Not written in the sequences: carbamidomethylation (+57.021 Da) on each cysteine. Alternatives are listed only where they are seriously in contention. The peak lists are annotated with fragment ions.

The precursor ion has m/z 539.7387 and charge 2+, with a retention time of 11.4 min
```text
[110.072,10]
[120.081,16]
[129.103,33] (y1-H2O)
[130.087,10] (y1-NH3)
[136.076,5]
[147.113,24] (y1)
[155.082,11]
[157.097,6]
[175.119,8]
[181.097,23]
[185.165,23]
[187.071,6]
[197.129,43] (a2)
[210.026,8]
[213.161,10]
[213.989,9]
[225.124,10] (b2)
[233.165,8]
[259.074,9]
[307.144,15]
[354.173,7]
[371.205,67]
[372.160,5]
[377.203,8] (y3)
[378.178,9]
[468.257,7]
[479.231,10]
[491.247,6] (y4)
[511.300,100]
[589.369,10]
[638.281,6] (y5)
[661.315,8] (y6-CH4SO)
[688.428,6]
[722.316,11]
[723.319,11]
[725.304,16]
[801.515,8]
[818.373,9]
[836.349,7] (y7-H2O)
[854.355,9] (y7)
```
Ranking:
  (-17.03)-QIESM(+15.99)NTEK	high, 99%
Modified residues: cyclisation to pyroglutamate on the N-terminus and oxidation on M5 | Monoisotopic mass: 1077.4648 Da | Precursor mass error: -1.8 ppm | Explained intensity: 27% | Order not shown by the fragments: Q1-I2, E3-S4, T7-E8

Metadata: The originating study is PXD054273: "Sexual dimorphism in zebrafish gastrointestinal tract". Biological source: Danio rerio. Sample details: material: gastrointestinal tract. enzyme=trypsin. MS/MS on Q Exactive HF, fragmentation by HCD.